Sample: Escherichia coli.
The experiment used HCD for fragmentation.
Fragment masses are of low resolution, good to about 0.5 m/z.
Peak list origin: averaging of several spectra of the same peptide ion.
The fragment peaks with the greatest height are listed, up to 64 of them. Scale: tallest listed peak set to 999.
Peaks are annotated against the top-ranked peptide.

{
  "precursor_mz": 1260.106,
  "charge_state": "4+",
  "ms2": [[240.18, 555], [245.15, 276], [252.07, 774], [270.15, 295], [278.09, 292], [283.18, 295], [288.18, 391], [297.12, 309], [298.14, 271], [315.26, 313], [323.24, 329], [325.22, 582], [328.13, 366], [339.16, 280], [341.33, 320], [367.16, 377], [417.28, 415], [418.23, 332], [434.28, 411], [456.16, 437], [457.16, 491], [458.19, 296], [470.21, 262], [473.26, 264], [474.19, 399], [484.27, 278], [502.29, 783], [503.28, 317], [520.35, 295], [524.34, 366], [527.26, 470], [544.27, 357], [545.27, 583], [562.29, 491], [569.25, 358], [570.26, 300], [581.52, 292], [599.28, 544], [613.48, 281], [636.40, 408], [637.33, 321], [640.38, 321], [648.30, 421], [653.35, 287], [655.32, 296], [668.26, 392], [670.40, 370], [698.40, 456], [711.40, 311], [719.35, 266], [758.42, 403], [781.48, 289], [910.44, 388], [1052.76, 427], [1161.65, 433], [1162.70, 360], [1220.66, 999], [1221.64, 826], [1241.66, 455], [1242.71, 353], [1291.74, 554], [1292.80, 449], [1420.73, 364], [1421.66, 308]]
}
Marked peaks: 240.18 -> b3 | 283.18 -> a4 | 524.34 -> y4 | 581.52 -> y5 | 781.48 -> y7 | 910.44 -> y8 | 1052.76 -> y10 or y21++ | 1220.66 -> y12 | 1221.64 -> y12 13C | 1291.74 -> y13 | 1292.80 -> y13 13C | 1420.73 -> y14 | 1421.66 -> y14 13C
Potential peptides:
- AAPAASFPVM(ox)QQAYAAPM(ox)MQQPAQSN(deam)AAAPATVPSMEAPAAAEISGHIVR (very low)
- AAPAASFPVM(ox)QQAYAAPMM(ox)QQPAQSN(deam)AAAPATVPSMEAPAAAEISGHIVR (very low)
- AAPAASFPVM(ox)QQAYAAPMMQQPAQSN(deam)AAAPATVPSM(ox)EAPAAAEISGHIVR (very low)
- AAPAASFPVMQQAYAAPM(ox)M(ox)QQPAQSN(deam)AAAPATVPSMEAPAAAEISGHIVR (very low)